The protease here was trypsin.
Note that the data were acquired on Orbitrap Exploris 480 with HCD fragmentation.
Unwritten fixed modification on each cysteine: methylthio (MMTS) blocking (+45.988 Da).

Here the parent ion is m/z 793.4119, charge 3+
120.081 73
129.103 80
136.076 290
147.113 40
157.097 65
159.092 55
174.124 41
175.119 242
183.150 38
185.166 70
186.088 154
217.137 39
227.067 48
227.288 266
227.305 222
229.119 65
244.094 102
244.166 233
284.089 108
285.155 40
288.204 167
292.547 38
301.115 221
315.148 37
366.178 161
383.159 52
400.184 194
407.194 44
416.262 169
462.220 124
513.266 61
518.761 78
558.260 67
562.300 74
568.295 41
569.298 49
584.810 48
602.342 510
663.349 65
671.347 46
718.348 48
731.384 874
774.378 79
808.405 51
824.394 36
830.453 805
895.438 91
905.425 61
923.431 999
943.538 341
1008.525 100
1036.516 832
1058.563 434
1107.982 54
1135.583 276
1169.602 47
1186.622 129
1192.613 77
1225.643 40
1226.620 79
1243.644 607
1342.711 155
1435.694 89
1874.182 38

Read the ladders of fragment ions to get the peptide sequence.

The precursor ion at m/z 793.4119 carries charge 3+, so its neutral mass is 2377.214 Da.

The y ladder begins at 19.018 (water plus a proton) and is read from the C-terminus:
y1 175.119: +156.101 = R
y2 288.204: +113.085 = L/I
y3 416.262: +128.058 = Q
y4 602.342: +186.080 = W
y5 731.384: +129.042 = E
y6 830.453: +99.069 = V
y7 943.538: +113.085 = L/I
y8 1058.563: +115.025 = D
y9 1186.622: +128.059 = Q
y10 1243.644: +57.022 = G
y11 1342.711: +99.067 = V
Gap from the last y ion to MH+: 1035.51 = an unassigned stretch

b-ion ladder, read starting at the N-terminus, from a single proton (1.007):
b2 229.119: +228.112 = a gap that fits D + L/I, or E + V, or M + P (order open)
b3 366.178: +137.059 = H
b5 562.300: +196.122 = a gap that fits P + V (order open)
b6 663.349: +101.049 = T
b8 923.431: +260.082 = a gap that fits E + M (order open)
b9 1036.516: +113.085 = L/I
b10 1135.583: +99.067 = V
b11 1192.613: +57.030 = G
b13 1435.694: +243.081 = a gap that fits D + Q, or E + N, or G + W (order open)

From these steps alone: {228.112}H{196.122}T{260.082}LVGQDLVEWQLR. I and L are not distinguished.

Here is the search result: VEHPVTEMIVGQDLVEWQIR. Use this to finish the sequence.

228.112 = VE (calculated 228.111)
196.122 = PV (calculated 196.121)
260.082 = EM (calculated 260.083)
Calculated mass 2377.210 Da; observed 2377.214 Da.

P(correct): 0.99
Assignments: 175.119 [y1], 288.204 [y2], 416.262 [y3], 602.342 [y4], 731.384 [y5], 830.453 [y6], 943.538 [y7], 1058.563 [y8], 1186.622 [y9], 1243.644 [y10], 1342.711 [y11], 229.119 [b2], 366.178 [b3], 562.300 [b5], 663.349 [b6], 923.431 [b8], 462.220 [b8^2+], 1036.516 [b9], 518.761 [b9^2+], 1135.583 [b10], 568.295 [b10^2+], 1192.613 [b11], 1435.694 [b13], 718.348 [b13^2+], 1169.602 [y9-NH3], 584.810 [y9-H2O^2+], 1225.643 [y10-H2O], 1226.620 [y10-NH3], 774.378 [b7-H2O], 905.425 [b8-H2O], 895.438 [a8], 1008.525 [a9], 129.103 [internal-VG-CO], 157.097 [internal-VG], 186.088 [internal-GQ], 244.094 [internal-QD], 285.155 [internal-VGQ], 301.115 [internal-GQD], 315.148 [internal-WQ], 400.184 [internal-VGQD], 558.260 [internal-PVTEM], 671.347 [internal-PVTEMI], 159.092 [immonium W]